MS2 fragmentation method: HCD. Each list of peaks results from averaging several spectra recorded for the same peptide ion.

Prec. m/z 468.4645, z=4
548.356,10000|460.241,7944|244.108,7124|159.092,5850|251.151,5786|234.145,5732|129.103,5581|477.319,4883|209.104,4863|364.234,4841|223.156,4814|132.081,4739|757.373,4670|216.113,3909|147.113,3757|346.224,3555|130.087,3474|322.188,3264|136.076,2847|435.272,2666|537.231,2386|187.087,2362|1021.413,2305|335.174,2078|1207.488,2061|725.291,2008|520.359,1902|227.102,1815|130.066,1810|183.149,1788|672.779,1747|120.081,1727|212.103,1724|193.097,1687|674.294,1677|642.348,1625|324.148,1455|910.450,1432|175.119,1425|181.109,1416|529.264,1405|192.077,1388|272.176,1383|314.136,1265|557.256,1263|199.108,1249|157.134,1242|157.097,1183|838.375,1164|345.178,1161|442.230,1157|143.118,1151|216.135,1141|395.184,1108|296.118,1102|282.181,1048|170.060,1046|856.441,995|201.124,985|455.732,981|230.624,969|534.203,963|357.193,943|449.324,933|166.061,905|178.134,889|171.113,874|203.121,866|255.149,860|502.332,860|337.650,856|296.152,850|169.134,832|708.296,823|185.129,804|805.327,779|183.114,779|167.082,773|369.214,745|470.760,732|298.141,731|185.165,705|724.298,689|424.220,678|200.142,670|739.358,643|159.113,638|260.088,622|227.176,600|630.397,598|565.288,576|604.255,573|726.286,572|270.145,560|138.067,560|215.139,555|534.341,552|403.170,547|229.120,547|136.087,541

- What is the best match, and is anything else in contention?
  * VGWIAHWSEMHSDGMK	0.99

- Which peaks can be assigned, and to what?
  129.103 a2
130.087 y1-NH3
147.113 y1
157.097 b2
159.092 imm(W)
260.088 internal SDG
322.188 internal IAH
335.174 y3
337.650 y6++
357.193 internal GWI
395.184 internal AHW
403.170 y7++
534.203 internal WSEM
537.231 y5
672.779 y11++
674.294 y6
708.296 y12++
805.327 y7
1021.413 y9
1207.488 y10

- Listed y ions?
  y1, y3, y5, y6, y7, y9, y10, y11 and y12.